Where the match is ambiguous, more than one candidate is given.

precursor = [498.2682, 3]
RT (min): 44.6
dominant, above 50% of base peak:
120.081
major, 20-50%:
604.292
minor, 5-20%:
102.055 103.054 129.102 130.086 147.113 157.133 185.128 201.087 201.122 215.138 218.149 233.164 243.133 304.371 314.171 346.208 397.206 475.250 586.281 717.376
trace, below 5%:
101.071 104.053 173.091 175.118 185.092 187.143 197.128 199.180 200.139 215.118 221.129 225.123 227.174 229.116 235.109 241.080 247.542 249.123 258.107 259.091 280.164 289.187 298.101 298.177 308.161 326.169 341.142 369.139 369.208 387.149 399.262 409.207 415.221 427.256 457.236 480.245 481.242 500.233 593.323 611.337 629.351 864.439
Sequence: IAELTTFLEEGAAK, 0.99
Mods: none; Formula: C67H109N15O23; Calculated mass: 1491.7821 Da; Matched intensity: 82%; Cleavages seen: 11 of 13; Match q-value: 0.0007
Explained peaks: {"imm. F": 120.081, "y(6)": 604.292, "y(7)": 717.376, "y(4)": 346.208, "y(1)": 147.113, "y(5)": 475.250, "y(1)-H2O": 129.102, "b(3)": 314.171, "y(2)": 218.149, "int. AE": 201.087, "int. LT": 215.138, "b(2)": 185.128, "imm. E": 102.055, "y(2)-NH3": 201.122, "a(2)": 157.133, "y(6)-H2O": 586.281, "y(1)-NH3": 130.086, "int. EL": 243.133, "int. LT-H2O": 197.128, "int. EGA": 258.107, "int. EE-H2O": 241.080, "y(3)": 289.187, "y(8)": 864.439, "y(5)-H2O": 457.236, "b(6)-H2O": 611.337, "y(2)-H2O": 200.139, "int. AE-CO": 173.091, "int. TF": 249.123, "int. AELT": 415.221, "a(4)": 399.262, "int. TF-CO": 221.129, "int. LT-CO": 187.143, "b(4)": 427.256, "int. EL-H2O": 225.123, "b(6)": 629.351, "int. EEGA": 387.149, "int. EE": 259.091}

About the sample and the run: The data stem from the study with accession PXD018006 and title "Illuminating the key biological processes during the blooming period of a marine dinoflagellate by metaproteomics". The sample derives from Prorocentrum donghaiense. Cleavage enzyme: trypsin. Instrument = Q Exactive HF; fragmentation = HCD.